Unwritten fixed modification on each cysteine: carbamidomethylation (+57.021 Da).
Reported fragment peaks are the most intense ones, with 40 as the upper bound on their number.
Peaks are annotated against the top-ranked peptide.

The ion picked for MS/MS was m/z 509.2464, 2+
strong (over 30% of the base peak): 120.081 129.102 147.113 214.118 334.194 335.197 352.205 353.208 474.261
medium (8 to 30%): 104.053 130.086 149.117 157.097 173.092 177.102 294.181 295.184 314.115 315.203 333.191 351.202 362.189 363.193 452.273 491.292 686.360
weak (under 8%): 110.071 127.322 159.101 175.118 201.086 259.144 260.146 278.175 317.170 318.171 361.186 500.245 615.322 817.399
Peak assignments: 147.113 y1 +K, 315.203 y3 +PA, 615.322 y5 +YH, 686.360 y6 +A, 817.399 y7 +M, 201.086 b2 +EA, 129.102 y1-H2O, 130.086 y1-NH3, 314.115 b3-H2O, 173.092 a2, 104.053 imm M, 110.071 imm H
Proposed peptide: EAMAYHPAK [very high, 99%]
Modified residues: none; Molecular formula: C45H68N12O13S; Precursor error: +3.2 ppm; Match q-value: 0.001; Neutral mass: 1016.478 Da

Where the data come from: Organism: Marchantia polymorpha. Sample details: run type: fraction series; material: thallus with rhizoids; pooled conditions: Tak-1, Tak-2, Mpfer-1, Mpmri-1; extract: strong cation exchange fractionation; fraction: SCX fraction 7. The proteins had been digested by trypsin. Instrument and fragmentation method: Q Exactive Plus, HCD.